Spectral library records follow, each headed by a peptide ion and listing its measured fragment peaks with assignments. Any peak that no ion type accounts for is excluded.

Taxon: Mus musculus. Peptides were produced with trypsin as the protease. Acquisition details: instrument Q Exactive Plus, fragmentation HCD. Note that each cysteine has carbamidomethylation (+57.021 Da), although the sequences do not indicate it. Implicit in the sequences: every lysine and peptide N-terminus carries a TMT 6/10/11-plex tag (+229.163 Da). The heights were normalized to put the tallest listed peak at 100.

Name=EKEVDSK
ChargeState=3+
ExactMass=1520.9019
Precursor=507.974
677.399 / 8 = y4
582.352 / 12 = y6^2
578.333 / 13 = y3
530.307 / 47 = b5^2
463.307 / 55 = y2
423.259 / 25 = b3^2
376.275 / 22 = y1
359.212 / 13 = b1
358.739 / 8 = b2^2
331.217 / 8 = a1
230.170 / 100 = cleaved tag
Assignment confidence: 99%

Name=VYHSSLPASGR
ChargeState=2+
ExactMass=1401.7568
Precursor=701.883
1074.527 / 26 = y10
916.503 / 6 = b6
911.464 / 28 = y9
803.419 / 14 = b5
774.404 / 36 = y8
687.376 / 6 = y7
629.357 / 16 = b3
492.299 / 34 = b2
487.259 / 26 = y5
470.234 / 13 = y5-NH3
329.237 / 48 = b1
301.242 / 50 = a1
301.128 / 19 = int(YH)
256.128 / 6 = int(PAS)
230.169 / 100 = cleaved tag
175.118 / 26 = y1
169.096 / 11 = int(PA)
158.091 / 12 = y1-NH3
136.075 / 5 = imm Y
110.071 / 18 = imm H
Assignment confidence: 99%